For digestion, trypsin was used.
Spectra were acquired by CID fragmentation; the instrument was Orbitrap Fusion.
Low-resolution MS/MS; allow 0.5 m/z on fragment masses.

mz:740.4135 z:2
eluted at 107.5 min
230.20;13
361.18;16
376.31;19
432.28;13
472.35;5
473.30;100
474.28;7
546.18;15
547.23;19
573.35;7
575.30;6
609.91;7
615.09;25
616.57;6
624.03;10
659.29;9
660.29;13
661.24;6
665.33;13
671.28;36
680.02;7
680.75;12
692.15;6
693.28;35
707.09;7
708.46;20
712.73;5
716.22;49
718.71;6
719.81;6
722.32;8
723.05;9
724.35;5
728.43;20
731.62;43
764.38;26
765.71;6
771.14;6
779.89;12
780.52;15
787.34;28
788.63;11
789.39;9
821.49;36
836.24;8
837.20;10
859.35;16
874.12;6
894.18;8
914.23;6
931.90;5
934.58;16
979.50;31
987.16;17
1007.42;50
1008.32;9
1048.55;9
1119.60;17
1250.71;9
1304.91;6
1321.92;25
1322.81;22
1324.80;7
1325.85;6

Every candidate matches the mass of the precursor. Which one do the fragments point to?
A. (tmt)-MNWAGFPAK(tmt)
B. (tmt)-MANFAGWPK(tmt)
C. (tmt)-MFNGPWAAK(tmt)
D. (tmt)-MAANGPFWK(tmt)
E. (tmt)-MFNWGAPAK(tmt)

Answer: B ((tmt)-MANFAGWPK(tmt)). Totals of matched b and y ions: 5 for A, 15 for B, 3 for C, 6 for D and 4 for E.

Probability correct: 0.99
Fragment matches: b1+ at 361.18, y1+ at 376.31, b2+ at 432.28, y2+ at 473.30, y2+ 13C at 474.28, b3+ at 546.18, y3+ at 659.29, a4+ at 665.33, b4+ at 693.28, y4+ at 716.22, precursor-H2O++ at 731.62, b5+ at 764.38, y5+ at 787.34, b6+ at 821.49, y6+ at 934.58, b7+ at 1007.42, b7+ 13C at 1008.32, y7+ at 1048.55, y8+ at 1119.60